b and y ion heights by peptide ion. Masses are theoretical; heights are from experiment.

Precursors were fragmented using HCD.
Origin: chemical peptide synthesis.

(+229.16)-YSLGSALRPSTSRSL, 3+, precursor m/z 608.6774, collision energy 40
132.102	150	y1
219.134	160	y2
374.203	80	y7^2
375.235	40	y3
393.234	260	b1
452.254	80	y8^2
462.267	120	y4
480.266	430	b2
508.796	10	y9^2
539.316	290	b8^2
544.315	30	y10^2
563.315	90	y5
587.831	20	y11^2
593.350	210	b3
616.341	140	y12^2
631.359	40	b10^2
650.371	480	b4
672.883	80	y13^2
681.883	60	b11^2
716.399	190	y14^2
725.399	150	b12^2
737.403	500	b5
747.400	999	y7
808.440	450	b6
903.501	20	y8
921.524	100	b7

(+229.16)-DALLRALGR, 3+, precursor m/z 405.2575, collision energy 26
175.119	130	y1
208.634	20	y4^2
232.140	120	y2
286.685	30	y5^2
343.227	40	y6^2
345.197	320	b1
399.755	230	b5^2
416.262	320	y4
435.288	999	y8^2
491.816	140	b7^2
520.327	230	b8^2
529.318	959	b3
642.402	70	b4

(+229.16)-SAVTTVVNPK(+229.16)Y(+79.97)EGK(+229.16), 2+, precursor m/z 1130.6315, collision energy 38
317.202	400	b1
376.276	360	y1
388.239	969	b2
433.297	450	y2
487.308	999	b3
562.340	180	y3
588.355	549	b4
687.365	100	y7^2
689.403	729	b5
736.899	80	y8^2
788.472	679	b6
805.369	210	y4
836.957	30	y10^2
887.540	569	b7
914.487	40	b12^2
1001.583	490	b8
1259.680	519	y6
1373.723	240	y7
1472.792	170	y8
1571.860	60	y9
1672.908	50	y10
1773.955	80	y11

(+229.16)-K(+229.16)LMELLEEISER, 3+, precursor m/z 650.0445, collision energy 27
175.119	679	y1
294.218	230	b1^2
350.760	160	b2^2
391.194	100	y3
416.280	370	b3^2
480.801	719	b4^2
504.278	400	y4
537.343	709	b5^2
593.885	679	b6^2
633.320	300	y5
658.407	689	b7^2
722.928	999	b8^2
762.363	370	y6
779.470	310	b9^2
822.986	270	b10^2
875.447	200	y7
887.507	260	b11^2
988.531	140	y8
1117.573	140	y9

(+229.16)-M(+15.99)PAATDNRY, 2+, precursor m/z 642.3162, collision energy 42
182.081	30	y1
338.182	30	y2
377.206	130	b1
452.225	999	y3
545.295	30	b3
567.252	80	y4
616.333	40	b4
668.300	30	y5
739.337	60	y6
810.374	60	y7
832.407	30	b6
907.427	450	y8